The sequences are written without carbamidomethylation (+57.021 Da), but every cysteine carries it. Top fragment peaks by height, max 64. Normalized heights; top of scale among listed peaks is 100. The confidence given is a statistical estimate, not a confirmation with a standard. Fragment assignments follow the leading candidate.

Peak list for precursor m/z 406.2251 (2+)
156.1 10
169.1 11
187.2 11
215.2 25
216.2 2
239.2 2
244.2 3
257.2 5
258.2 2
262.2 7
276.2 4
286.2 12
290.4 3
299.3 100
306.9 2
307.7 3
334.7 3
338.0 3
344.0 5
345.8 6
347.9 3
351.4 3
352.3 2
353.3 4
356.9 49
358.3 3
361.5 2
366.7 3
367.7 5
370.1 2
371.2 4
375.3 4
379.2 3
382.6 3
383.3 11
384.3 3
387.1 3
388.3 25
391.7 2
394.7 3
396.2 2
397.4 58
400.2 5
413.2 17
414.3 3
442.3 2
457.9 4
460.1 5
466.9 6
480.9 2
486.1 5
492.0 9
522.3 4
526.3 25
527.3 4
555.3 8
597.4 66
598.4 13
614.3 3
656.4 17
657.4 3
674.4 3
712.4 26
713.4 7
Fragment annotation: 156.1 -> y1; 187.2 -> a2; 215.2 -> b2; 239.2 -> y2-18; 257.2 -> y2; 286.2 -> b3; 299.3 -> y5^2; 356.9 -> y6^2; 371.2 -> a4; 396.2 -> y3-17; 397.4 -> prec-18^2; 413.2 -> y3; 414.3 -> y3 13C; 526.3 -> y4; 555.3 -> b5; 597.4 -> y5; 598.4 -> y5 13C; 656.4 -> b6; 657.4 -> b6 13C; 712.4 -> y6; 713.4 -> y6 13C
Proposed peptide: VDALRTH
Posterior probability: 0.90
Close rivals: none found
Molecular formula: C34H58N12O11; Monoisotopic mass: 810.4348 Da; Precursor error: +1.0 ppm

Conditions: Organism of origin: Homo sapiens. The sample: method: Orbitrap Fusion Lumos, chymotrypsin digest, CID. The proteins underwent chymotrypsin digestion. Precursors were fragmented using CID. Fragment m/z values are accurate only to about 0.5.